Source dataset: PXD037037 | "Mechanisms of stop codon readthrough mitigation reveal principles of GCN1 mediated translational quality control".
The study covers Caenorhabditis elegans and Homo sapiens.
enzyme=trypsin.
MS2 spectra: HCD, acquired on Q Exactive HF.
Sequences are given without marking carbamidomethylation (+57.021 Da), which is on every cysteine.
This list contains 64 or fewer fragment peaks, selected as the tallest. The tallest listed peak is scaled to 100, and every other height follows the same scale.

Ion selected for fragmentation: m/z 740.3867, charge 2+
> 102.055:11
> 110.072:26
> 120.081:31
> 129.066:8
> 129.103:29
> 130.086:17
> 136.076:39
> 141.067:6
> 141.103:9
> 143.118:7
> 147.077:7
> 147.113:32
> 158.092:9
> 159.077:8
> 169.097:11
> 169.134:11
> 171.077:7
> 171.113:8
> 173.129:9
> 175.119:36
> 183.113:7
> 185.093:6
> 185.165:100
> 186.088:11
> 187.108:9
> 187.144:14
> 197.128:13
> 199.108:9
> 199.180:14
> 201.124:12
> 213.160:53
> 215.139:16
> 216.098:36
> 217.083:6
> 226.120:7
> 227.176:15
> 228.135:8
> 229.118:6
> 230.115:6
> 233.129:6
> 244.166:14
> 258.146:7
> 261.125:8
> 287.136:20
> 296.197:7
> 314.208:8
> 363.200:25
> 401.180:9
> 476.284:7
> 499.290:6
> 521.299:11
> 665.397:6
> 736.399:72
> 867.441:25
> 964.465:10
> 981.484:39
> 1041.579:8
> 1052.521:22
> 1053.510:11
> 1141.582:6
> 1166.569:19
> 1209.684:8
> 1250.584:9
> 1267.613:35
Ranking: {"VITNANMPYISTR": "99%"}
Calculated mass: 1478.7551 Da
Precursor error: +2.5 ppm
Cleavages seen: 9 of 12
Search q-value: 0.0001
Protein's organism: Caenorhabditis elegans
Precursor neutral mass: 1478.759 Da
Stretches of unproven order: V1-I2, P8-Y9, S11-T12
Peak labels:
> 102.055:11 [?]
> 110.072:26 [?]
> 120.081:31 [?]
> 129.066:8 [?]
> 129.103:29 [?]
> 130.086:17 [?]
> 136.076:39 [immonium Y]
> 141.067:6 [?]
> 141.103:9 [?]
> 143.118:7 [?]
> 147.077:7 [?]
> 147.113:32 [?]
> 158.092:9 [y1-NH3]
> 159.077:8 [?]
> 169.097:11 [?]
> 169.134:11 [?]
> 171.077:7 [?]
> 171.113:8 [?]
> 173.129:9 [int(IS-CO)]
> 175.119:36 [y1]
> 183.113:7 [int(IS-H2O)]
> 185.093:6 [?]
> 185.165:100 [a2]
> 186.088:11 [int(NA)]
> 187.108:9 [?]
> 187.144:14 [int(IT-CO)]
> 197.128:13 [int(IT-H2O)]
> 199.108:9 [?]
> 199.180:14 [?]
> 201.124:12 [int(IS)]
> 213.160:53 [b2]
> 215.139:16 [int(IT)]
> 216.098:36 [int(TN)]
> 217.083:6 [?]
> 226.120:7 [?]
> 227.176:15 [?]
> 228.135:8 [?]
> 229.118:6 [?]
> 230.115:6 [?]
> 233.129:6 [int(PY-CO)]
> 244.166:14 [?]
> 258.146:7 [?]
> 261.125:8 [int(PY)]
> 287.136:20 [int(TNA)]
> 296.197:7 [b3-H2O]
> 314.208:8 [b3]
> 363.200:25 [y3]
> 401.180:9 [int(TNAN)]
> 476.284:7 [y4]
> 499.290:6 [b5]
> 521.299:11 [?]
> 665.397:6 [?]
> 736.399:72 [y6]
> 867.441:25 [y7]
> 964.465:10 [y8-NH3]
> 981.484:39 [y8]
> 1041.579:8 [?]
> 1052.521:22 [y9]
> 1053.510:11 [?]
> 1141.582:6 [?]
> 1166.569:19 [y10]
> 1209.684:8 [?]
> 1250.584:9 [y11-NH3]
> 1267.613:35 [y11]